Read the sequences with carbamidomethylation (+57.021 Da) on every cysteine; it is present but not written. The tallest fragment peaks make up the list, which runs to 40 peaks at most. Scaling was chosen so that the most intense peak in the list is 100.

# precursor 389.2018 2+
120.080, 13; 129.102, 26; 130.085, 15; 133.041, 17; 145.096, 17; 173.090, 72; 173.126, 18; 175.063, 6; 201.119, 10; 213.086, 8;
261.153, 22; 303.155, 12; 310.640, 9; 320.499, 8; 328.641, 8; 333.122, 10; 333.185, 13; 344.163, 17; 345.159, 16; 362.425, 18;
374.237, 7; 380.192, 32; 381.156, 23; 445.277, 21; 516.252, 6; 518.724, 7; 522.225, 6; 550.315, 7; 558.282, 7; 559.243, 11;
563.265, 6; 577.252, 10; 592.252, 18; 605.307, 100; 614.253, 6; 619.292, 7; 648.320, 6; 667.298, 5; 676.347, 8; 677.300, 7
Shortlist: {"TACAINK": "90%"}
Mods: only the fixed ones | Elemental formula: C31H56N10O11S | Monoisotopic mass: 776.3851 Da | Precursor error: +5.1 ppm | Matched intensity: 60% | Bonds covered: 5 of 6 | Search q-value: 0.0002 | Observed mass: 776.389 Da
Peak annotations: y1-18 = 129.102; y1-17 = 130.085; immonium C(cam) = 133.041; a2 = 145.096; b2 = 173.090; y2 = 261.153; y5(2+) = 303.155; b3 = 333.122; internal-CAI = 345.159; y3 = 374.237; precursor-18(2+) = 380.192; y4 = 445.277; y5 = 605.307; b6-17 = 614.253; y6 = 676.347

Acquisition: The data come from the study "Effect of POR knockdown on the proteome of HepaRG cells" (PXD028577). Derived from Homo sapiens. Conditions of this sample: strain: HepaRG; material: differentiated HepaRG cells. enzyme=trypsin. Measured on 6550 iFunnel Q-TOF LC/MS.